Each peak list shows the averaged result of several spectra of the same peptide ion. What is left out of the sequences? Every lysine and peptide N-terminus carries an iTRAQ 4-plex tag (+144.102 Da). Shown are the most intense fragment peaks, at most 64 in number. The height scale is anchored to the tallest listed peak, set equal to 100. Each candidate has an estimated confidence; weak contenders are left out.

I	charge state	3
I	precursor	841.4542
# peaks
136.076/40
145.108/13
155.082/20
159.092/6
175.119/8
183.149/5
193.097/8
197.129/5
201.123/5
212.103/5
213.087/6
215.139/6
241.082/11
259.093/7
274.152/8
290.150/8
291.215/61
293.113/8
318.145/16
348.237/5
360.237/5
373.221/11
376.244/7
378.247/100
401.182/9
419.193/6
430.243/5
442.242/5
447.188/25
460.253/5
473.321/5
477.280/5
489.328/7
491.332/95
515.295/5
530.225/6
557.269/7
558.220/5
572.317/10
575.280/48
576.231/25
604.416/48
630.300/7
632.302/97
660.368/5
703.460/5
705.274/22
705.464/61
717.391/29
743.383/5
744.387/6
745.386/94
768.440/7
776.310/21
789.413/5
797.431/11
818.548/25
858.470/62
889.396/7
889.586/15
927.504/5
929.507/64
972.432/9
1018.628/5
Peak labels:
ion	m/z
Imm-Y	136.076
cleaved tag	145.108
PG internal	155.082
LT-H2O internal	197.129
LS internal	201.123
LT internal	215.139
EE-H2O internal	241.082
EE internal	259.093
b1	274.152
y1	291.215
YE internal	293.113
PGY internal	318.145
y2-H2O	360.237
b2	373.221
y2	378.247
b3-H2O	442.242
PGYE internal	447.188
b3	460.253
y3-H2O	473.321
y3	491.332
b4-H2O	557.269
b4	575.280
PGYEE internal	576.231
y4	604.416
b5	632.302
PGYEEE internal	705.274
y5	705.464
a6	717.391
b6	745.386
y13²⁺	797.431
y6	818.548
b7	858.470
y7	889.586
b8	929.507
y8	1018.628
Possible sequences:
* EVSDGIIAPGYEEEALTILSK 0.99
Elemental formula: C107[13C]6H184N24[15N]2O38 | Theoretical neutral mass: 2521.3407 Da | Backbone bonds with an ion: 16 of 20 | Stretches of unproven order: P9-E13

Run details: The sample analysed here came from Plasmodium falciparum. The fragmentation method was HCD.